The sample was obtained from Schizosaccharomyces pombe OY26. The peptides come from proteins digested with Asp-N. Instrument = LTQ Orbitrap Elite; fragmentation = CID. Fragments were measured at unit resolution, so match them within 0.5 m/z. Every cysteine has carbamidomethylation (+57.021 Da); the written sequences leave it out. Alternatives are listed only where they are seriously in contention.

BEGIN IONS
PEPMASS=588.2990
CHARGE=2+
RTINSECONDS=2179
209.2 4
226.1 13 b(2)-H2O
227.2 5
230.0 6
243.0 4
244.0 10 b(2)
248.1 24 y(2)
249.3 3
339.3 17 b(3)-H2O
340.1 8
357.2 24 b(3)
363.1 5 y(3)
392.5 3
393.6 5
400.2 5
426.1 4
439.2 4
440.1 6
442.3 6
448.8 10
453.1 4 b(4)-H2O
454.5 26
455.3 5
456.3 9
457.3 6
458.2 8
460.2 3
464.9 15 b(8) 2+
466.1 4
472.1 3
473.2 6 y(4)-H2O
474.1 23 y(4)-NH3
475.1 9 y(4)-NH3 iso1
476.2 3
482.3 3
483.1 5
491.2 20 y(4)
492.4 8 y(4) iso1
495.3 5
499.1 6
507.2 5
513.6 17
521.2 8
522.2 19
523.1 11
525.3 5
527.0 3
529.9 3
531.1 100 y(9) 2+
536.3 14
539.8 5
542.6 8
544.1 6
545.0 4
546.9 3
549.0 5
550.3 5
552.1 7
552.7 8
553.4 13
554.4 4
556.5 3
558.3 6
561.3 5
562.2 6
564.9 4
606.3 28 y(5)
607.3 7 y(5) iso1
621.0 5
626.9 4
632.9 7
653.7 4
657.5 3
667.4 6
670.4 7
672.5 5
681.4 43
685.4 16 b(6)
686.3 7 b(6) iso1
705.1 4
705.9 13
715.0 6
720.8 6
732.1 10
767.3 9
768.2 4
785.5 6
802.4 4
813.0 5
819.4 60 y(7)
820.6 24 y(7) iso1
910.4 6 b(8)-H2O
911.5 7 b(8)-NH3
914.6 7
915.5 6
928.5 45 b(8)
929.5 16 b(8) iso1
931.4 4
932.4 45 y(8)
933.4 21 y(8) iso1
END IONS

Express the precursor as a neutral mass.
Applying (m/z − 1.00728) × 2 yields 1174.583 Da.

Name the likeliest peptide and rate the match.
DKINVDQDTK 99%

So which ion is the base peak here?
Assignment for m/z 531.1: y(9) 2+, i.e. the last 9 residues (KINVDQDTK), charge 2+.

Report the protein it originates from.
Small ribosomal subunit protein eS17B (rps1702, Q9P7J6), residues 94 to 103.